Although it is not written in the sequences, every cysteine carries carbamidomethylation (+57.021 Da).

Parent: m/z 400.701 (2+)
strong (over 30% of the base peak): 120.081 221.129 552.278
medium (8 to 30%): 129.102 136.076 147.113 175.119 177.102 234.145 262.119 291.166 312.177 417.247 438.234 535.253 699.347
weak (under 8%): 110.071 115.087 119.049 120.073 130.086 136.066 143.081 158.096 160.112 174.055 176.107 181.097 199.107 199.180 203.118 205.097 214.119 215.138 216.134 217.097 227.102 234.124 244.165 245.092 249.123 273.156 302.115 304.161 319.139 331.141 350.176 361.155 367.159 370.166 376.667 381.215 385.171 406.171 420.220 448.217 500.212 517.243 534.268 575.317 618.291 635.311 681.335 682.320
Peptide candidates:
1. TFNFGSK (confidence 0.99)
Mods: none
Formula: C37H53N9O11
Calculated monoisotopic mass: 799.3865 Da
Backbone bonds with an ion: 6 of 6
Neutral mass: 799.387 Da
Residues whose order the peaks leave open: none
Annotation: 120.081 Imm-F; 129.102 y1-H2O; 130.086 y1-NH3; 147.113 y1; 177.102 FG-CO internal; 205.097 FG internal; 216.134 y2-H2O; 221.129 a2; 234.124 FN-CO internal; 234.145 y2; 249.123 b2; 262.119 FN internal; 273.156 y3-H2O; 291.166 y3; 319.139 NFG internal; 350.176 y6++; 406.171 NFGS internal; 420.220 y4-H2O; 438.234 y4; 534.268 y5-H2O; 535.253 y5-NH3; 552.278 y5; 681.335 y6-H2O; 682.320 y6-NH3; 699.347 y6

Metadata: The sample was prepared from Homo sapiens. Precursor fragmentation: HCD.